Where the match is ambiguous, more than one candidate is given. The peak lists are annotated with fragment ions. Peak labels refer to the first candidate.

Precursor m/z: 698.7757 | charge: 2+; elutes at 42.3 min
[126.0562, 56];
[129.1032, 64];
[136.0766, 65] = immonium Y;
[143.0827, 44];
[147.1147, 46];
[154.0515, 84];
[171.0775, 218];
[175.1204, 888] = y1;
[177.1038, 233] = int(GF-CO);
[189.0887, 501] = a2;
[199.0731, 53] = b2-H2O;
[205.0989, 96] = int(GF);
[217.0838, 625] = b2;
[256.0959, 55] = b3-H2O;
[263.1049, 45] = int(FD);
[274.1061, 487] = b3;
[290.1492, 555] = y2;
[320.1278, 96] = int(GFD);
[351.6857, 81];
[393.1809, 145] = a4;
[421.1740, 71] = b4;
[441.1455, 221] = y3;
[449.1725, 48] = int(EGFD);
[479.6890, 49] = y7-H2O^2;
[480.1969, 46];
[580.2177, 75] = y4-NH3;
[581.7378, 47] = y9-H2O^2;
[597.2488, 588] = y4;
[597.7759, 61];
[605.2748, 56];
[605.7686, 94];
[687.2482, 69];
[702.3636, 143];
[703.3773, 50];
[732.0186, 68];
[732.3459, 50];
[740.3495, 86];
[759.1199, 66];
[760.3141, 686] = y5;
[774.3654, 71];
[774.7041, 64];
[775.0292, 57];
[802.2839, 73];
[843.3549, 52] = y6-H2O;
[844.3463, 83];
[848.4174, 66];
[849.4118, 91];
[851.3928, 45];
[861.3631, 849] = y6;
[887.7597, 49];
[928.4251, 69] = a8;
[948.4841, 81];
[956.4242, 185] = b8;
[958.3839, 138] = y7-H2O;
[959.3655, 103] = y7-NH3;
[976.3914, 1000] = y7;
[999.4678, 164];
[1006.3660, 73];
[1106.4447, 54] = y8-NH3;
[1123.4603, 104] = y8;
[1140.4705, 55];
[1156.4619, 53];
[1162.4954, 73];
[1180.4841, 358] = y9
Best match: SEGFDTYRC[Trioxidation]DR (confidence 90%)
Modifications: trioxidation on C9 | Calculated mass: 1395.5361 Da | Mass error: +0.5 ppm | Bonds covered: 9 of 10 | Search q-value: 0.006 | Neutral mass: 1395.537 Da | Residues the ladder does not order: S1-E2

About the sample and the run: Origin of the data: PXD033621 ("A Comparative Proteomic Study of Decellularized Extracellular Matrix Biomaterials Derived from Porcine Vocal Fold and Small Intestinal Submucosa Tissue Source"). Source species: Sus scrofa. Experimental condition: material: small intestinal submucosa; treatment: decellularized (commercial). The peptides result from digestion with trypsin. The peptides were measured on Orbitrap Fusion.